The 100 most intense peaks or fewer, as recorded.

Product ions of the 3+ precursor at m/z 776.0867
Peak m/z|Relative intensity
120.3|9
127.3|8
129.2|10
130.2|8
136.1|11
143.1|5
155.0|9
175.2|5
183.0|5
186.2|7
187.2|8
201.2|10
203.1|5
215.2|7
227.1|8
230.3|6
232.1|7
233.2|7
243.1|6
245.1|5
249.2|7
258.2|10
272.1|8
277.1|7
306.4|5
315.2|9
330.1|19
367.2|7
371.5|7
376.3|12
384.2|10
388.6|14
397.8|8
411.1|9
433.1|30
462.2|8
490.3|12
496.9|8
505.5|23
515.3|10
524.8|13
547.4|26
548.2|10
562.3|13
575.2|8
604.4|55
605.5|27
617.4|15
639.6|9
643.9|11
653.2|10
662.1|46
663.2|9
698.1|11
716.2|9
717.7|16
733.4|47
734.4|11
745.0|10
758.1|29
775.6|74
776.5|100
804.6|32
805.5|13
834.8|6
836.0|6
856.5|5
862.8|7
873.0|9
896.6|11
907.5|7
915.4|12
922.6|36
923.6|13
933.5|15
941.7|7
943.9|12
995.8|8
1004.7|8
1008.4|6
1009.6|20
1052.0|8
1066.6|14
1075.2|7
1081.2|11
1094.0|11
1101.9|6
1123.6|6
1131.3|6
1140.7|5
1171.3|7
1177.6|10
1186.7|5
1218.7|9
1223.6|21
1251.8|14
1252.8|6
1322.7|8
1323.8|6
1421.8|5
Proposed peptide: QNQLLLERQSLSEEVDRLR, low, 40%
Peak annotations: [(175.2, "y(1)"), (215.2, "a(2)"), (243.1, "b(2)"), (330.1, "y(5)(2+)"), (562.3, "b(9)(2+)"), (662.1, "b(11)(2+)"), (733.4, "y(18)(3+)"), (1123.6, "b(9)")]

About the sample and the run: The sample was obtained from Homo sapiens. Digestion was done with trypsin. Instrument | Orbitrap Fusion Lumos. Fragment tolerance: 0.5 m/z.